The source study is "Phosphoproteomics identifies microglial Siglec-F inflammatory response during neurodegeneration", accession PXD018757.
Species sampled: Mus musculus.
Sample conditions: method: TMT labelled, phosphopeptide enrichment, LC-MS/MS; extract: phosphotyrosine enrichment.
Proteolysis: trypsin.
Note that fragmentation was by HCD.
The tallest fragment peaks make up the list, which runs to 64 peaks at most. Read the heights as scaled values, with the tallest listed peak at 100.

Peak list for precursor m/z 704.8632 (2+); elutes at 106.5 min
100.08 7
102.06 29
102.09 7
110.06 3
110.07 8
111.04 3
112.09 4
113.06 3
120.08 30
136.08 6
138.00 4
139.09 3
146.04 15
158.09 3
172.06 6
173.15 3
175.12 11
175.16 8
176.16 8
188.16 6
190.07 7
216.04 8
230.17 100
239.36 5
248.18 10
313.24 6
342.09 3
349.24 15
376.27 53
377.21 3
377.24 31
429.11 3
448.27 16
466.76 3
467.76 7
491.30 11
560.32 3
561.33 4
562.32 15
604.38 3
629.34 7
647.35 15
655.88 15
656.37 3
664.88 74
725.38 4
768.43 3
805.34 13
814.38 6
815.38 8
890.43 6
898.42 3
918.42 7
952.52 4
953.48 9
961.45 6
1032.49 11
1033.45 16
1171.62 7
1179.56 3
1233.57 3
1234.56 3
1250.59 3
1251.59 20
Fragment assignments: imm F (120.08), imm Y (136.08), imm Y(ph) (216.04), whole tag (230.17), a1 (349.24), y1 (376.27), b1 (377.24), internal ANY(ph) (429.11), b2 (448.27), y2 (491.30), b3 (562.32), y3 (604.38), precursor-98(2+) (655.88), b4 (805.34), a5 (890.43), b5 (918.42), y5 (961.45), y6 (1032.49), b6 (1033.45)
Best hit: (tmt)-FANY(ph)IDK(tmt) (firm, 99%)
Chemical formula: C57[13C]8H100N11[15N]2O19P; Precursor error: -6.1 ppm; Bond coverage: 6 of 6; Organism: Mus musculus; Neutral mass: 1407.712 Da; Residues whose order the peaks leave open: none